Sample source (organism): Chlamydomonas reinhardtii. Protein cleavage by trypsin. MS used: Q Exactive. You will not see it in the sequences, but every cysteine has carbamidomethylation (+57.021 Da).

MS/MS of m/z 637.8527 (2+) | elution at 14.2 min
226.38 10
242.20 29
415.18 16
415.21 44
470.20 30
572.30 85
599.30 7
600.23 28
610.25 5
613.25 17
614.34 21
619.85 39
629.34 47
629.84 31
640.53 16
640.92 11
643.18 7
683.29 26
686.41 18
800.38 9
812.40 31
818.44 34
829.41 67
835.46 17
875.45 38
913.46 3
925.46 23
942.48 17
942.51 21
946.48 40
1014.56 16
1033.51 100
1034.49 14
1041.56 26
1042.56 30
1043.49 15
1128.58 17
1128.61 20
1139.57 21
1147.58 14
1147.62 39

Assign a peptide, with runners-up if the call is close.
KLSAGDQELVSK, probability 0.99

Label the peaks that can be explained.
mz,ion
1033.51,y10
572.30,b6
829.41,b8
629.34,precursor-NH3(2+)
415.21,b8(2+)
946.48,y9
875.45,y8
818.44,y7
1042.56,b10+i
1041.56,b10
925.46,b9-NH3
942.48,b9
1128.58,b11

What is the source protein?
ATP syntase-associated protein ASA1 (Asa1, Q85KI7), residues 185 to 196; the same sequence is also encoded elsewhere (other genes: 1).

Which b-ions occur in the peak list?
b6, b8, b9, b10 and b11.